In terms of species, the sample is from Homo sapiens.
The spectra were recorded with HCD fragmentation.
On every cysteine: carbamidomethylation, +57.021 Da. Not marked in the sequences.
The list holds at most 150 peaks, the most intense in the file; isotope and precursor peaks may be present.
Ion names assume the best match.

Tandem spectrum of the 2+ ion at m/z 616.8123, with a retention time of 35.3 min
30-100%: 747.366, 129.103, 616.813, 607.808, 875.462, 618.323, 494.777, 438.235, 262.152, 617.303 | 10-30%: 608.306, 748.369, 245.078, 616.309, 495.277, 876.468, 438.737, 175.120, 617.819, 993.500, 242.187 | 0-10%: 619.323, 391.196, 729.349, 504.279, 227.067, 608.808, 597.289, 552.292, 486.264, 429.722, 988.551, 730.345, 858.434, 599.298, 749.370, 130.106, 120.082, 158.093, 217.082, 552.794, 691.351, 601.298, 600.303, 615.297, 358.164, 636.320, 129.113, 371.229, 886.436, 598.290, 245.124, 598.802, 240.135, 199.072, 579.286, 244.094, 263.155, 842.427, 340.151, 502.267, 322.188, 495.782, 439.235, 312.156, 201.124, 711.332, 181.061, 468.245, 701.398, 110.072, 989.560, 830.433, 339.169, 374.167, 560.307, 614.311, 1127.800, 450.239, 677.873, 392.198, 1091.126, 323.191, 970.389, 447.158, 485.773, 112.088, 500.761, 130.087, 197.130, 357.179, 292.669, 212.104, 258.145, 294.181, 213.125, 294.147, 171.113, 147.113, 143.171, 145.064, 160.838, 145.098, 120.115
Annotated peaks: 175.120 [y1], 262.152 [y2], 391.196 [y3], 504.279 [y4], 747.366 [y6], 875.462 [y7], 438.235 [y7^2], 988.551 [y8], 494.777 [y8^2], 552.292 [y9^2], 245.078 [b2], 358.164 [b3], 486.264 [b4], 729.349 [b6], 842.427 [b7], 158.093 [y1-17], 245.124 [y2-17], 374.167 [y3-17], 601.298 [y5-17], 858.434 [y7-17], 429.722 [y7-17^2], 485.773 [y8-18^2], 227.067 [b2-18], 340.151 [b3-18], 468.245 [b4-18], 597.289 [b5-18], 711.332 [b6-18], 217.082 [a2], 607.808 [precursor-18^2], 616.813 [precursor^2], 240.135 [int. KE-18], 242.187 [int. IK], 244.094 [int. EN], 258.145 [int. KE], 339.169 [int. ENL-18], 357.179 [int. ENL], 371.229 [int. IKE], 112.088 [immonium R-17], 129.113 [immonium R], 263.155 [y2 M+1], 392.198 [y3 M+1], 438.737 [y7^2 M+1], 439.235 [y7^2 M+2], 495.277 [y8^2 M+1], 495.782 [y8^2 M+2], 552.794 [y9^2 M+1], 598.290 [b5-18 M+1], 608.306 [precursor-18^2 M+1], 608.808 [precursor-18^2 M+2], 748.369 [y6 M+1], 749.370 [y6 M+2], 876.468 [y7 M+1], 989.560 [y8 M+1]
Peptide call: EDIKENLESR
How sure: confident
Modifications: none | Formula: C50H85N15O21 | Error: +4.5 ppm | Explained intensity: 71% | Organism: Homo sapiens | Measured neutral mass: 1231.610 Da | Order not shown by the fragments: E5-N6